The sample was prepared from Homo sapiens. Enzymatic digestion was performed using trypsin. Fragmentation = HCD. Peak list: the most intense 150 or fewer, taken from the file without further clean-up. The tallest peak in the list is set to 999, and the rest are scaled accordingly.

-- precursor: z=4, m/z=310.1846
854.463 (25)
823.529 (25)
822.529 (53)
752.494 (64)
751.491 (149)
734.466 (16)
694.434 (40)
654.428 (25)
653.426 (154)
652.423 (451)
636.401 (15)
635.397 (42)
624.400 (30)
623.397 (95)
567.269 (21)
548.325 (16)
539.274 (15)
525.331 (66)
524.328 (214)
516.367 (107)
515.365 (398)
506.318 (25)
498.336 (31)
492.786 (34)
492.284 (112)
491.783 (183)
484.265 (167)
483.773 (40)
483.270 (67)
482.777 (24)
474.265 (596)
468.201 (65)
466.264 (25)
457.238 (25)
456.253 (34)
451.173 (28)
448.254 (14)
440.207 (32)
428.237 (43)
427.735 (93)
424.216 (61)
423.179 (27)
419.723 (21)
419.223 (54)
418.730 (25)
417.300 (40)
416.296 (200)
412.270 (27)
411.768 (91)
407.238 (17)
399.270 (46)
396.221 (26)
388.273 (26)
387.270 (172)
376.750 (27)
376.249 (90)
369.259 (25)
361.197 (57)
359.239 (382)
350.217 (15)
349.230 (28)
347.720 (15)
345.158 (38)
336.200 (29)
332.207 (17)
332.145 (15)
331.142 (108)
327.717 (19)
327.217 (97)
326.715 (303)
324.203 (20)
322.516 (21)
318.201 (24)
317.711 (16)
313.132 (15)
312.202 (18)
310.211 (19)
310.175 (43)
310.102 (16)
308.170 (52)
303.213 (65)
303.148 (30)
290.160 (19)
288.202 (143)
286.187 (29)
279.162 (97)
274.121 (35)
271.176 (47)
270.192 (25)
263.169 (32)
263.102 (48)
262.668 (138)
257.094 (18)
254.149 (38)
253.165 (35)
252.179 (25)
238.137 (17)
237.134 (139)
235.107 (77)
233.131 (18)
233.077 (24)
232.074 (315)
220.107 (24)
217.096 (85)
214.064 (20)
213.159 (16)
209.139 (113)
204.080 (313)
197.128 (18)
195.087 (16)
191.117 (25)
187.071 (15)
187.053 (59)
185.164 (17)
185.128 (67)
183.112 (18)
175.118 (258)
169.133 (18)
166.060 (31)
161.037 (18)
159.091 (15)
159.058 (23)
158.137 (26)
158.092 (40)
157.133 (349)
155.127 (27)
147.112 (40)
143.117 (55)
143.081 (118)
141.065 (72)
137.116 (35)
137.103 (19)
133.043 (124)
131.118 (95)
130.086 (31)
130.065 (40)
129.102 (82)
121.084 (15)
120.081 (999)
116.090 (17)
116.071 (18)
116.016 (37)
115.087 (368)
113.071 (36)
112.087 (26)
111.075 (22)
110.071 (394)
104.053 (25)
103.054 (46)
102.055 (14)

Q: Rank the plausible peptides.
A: AALC(+57.02)AVHVIRK
Confidence: very high, 99%

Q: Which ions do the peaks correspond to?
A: [(147.112, "y1 +K"), (303.213, "y2 +R"), (416.296, "y3 +I"), (515.365, "y4 +V"), (652.423, "y5 +H"), (326.715, "y5^2+"), (751.491, "y6 +V"), (376.249, "y6^2+"), (822.529, "y7 +A"), (411.768, "y7^2+"), (491.783, "y8^2+ +C(+57.02)"), (548.325, "y9^2+ +L"), (143.081, "b2 +AA"), (129.102, "y1-H2O"), (130.086, "y1-NH3"), (286.187, "y2-NH3"), (399.270, "y3-NH3"), (498.336, "y4-NH3"), (635.397, "y5-NH3"), (318.201, "y5-NH3^2+"), (734.466, "y6-NH3"), (483.270, "y8-NH3^2+"), (115.087, "a2"), (308.170, "int AVH"), (331.142, "int C(+57.02)AV"), (336.200, "int VHV"), (345.158, "int ALC(+57.02)"), (350.217, "int HVI"), (369.259, "int VIR"), (407.238, "int AVHV"), (468.201, "int C(+57.02)AVH"), (506.318, "int HVIR"), (110.071, "imm H"), (112.087, "imm R-NH3"), (133.043, "imm C(cam)"), (111.075, "imm H M+1"), (116.090, "a2 M+1"), (327.217, "y5^2+ M+1"), (327.717, "y5^2+ M+2"), (332.145, "int C(+57.02)AV M+1"), (376.750, "y6^2+ M+1"), (412.270, "y7^2+ M+1"), (417.300, "y3 M+1"), (483.773, "y8-NH3^2+ M+1"), (492.284, "y8^2+ M+1"), (492.786, "y8^2+ M+2"), (516.367, "y4 M+1"), (636.401, "y5-NH3 M+1"), (653.426, "y5 M+1"), (654.428, "y5 M+2"), (752.494, "y6 M+1"), (823.529, "y7 M+1")]

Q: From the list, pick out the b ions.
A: b2.

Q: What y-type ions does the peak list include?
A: y1, y2, y3, y4, y5, y6, y7, y8 and y9.